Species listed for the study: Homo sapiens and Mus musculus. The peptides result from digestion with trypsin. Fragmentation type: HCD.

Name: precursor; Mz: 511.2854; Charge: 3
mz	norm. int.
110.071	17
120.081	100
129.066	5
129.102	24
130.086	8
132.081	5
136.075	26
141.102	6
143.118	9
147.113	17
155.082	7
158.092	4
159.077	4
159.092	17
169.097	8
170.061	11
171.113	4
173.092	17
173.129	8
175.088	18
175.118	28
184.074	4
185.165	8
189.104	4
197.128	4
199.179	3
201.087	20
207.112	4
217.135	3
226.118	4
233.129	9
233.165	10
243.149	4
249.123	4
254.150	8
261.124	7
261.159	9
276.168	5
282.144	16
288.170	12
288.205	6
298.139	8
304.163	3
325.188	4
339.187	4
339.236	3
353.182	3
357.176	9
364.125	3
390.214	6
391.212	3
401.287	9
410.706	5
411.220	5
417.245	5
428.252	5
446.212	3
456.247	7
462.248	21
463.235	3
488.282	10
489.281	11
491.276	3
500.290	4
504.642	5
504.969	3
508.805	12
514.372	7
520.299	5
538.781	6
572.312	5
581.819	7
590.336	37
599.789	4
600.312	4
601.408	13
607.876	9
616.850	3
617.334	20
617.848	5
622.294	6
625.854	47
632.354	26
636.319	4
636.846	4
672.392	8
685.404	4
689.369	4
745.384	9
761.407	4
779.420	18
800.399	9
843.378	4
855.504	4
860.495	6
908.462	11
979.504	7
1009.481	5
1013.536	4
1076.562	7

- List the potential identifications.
  * [Gln->pyro-Glu]-QAVAYRQMSLLLR: 99%

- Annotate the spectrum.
  - 136.08: immonium Y
- 155.08: a2
- 158.09: y1-NH3
- 175.12: y1
- 254.15: a3
- 282.14: b3
- 288.21: y2
- 325.19: a4
- 353.18: b4
- 401.29: y3
- 500.29: y8-NH3++
- 508.81: y8++
- 514.37: y4
- 581.82: y9-NH3++
- 590.34: y9++
- 601.41: y5
- 616.85: y10-H2O++
- 625.85: y10++
- 800.40: b7
- 860.50: y7

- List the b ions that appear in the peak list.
  b3, b4 and b7.

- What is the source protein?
  ATP synthase F(1) complex subunit alpha, mitochondrial (ATP5F1A, P25705, Homo sapiens), residues 317 to 329; number of other genes with the same peptide: 2.